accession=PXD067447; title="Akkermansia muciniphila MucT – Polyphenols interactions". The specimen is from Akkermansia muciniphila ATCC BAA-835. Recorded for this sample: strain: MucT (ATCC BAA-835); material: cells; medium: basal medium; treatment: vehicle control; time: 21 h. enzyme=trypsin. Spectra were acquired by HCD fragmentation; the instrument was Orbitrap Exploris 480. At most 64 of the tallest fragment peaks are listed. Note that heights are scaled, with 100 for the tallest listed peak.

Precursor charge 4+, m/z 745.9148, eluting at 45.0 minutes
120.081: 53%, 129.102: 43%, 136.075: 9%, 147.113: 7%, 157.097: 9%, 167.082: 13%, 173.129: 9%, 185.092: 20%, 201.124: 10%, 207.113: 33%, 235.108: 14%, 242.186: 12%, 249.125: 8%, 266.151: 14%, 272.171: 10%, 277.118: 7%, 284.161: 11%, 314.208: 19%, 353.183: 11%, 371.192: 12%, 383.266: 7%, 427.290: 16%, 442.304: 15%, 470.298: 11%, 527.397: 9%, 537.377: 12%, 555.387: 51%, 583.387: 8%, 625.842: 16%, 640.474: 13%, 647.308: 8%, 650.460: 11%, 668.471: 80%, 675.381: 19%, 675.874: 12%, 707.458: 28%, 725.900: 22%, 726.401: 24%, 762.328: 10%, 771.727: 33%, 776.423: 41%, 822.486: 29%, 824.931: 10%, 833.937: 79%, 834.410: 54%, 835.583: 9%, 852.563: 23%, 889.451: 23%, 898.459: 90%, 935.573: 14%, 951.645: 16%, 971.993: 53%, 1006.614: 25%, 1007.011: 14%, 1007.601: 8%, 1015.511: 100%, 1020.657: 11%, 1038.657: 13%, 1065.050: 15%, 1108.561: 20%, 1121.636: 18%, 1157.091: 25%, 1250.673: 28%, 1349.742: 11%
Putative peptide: LKSIIIPSVSFEDTTVEDAIDYLRKK [99%]
Modified residues: none
Molecular formula: C135H222N32O43
Intensity explained: 88%
Cleavages seen: 20 of 25
From protein: Type II and III secretion system protein (Amuc_1098, B2UR39)
Protein positions: 287-312
Precursor neutral mass: 2979.630 Da
Residues whose order the peaks leave open: L1-K2, S3-I4, Y22-K25
Peak identities:
120.081: 53% "imm F", 129.102: 43% "y1-H2O", 136.075: 9% "imm Y", 147.113: 7% "y1", 157.097: 9% "int. PS-CO", 167.082: 13% "int. PS-H2O", 173.129: 9% "int. SI-CO", 185.092: 20% "int. PS", 201.124: 10% "int. SI", 207.113: 33% "int. SF-CO", 235.108: 14% "int. SF", 242.186: 12% "b2", 249.125: 8% "int. FE-CO", 266.151: 14% "int. PSV-H2O", 272.171: 10% "?", 277.118: 7% "int. FE", 284.161: 11% "int. PSV", 314.208: 19% "int. SII", 353.183: 11% "?", 371.192: 12% "int. PSVS", 383.266: 7% "b7++", 427.290: 16% "int. SIII", 442.304: 15% "b4", 470.298: 11% "?", 527.397: 9% "?", 537.377: 12% "b5-H2O", 555.387: 51% "b5", 583.387: 8% "?", 625.842: 16% "y10++", 640.474: 13% "a6", 647.308: 8% "int. PSVSFE", 650.460: 11% "b6-H2O", 668.471: 80% "b6", 675.381: 19% "y11++", 675.874: 12% "?", 707.458: 28% "y5", 725.900: 22% "y12++", 726.401: 24% "y12++ 13C", 762.328: 10% "?", 771.727: 33% "y20+++", 776.423: 41% "y13++", 822.486: 29% "y6", 824.931: 10% "y14-H2O++", 833.937: 79% "y14++", 834.410: 54% "?", 835.583: 9% "?", 852.563: 23% "b8", 889.451: 23% "y15-H2O++", 898.459: 90% "y15++", 935.573: 14% "y7", 951.645: 16% "?", 971.993: 53% "y16++", 1006.614: 25% "y8", 1007.011: 14% "?", 1007.601: 8% "?", 1015.511: 100% "y17++", 1020.657: 11% "b10-H2O", 1038.657: 13% "b10", 1065.050: 15% "y18++", 1108.561: 20% "y19++", 1121.636: 18% "y9", 1157.091: 25% "y20++", 1250.673: 28% "y10", 1349.742: 11% "y11"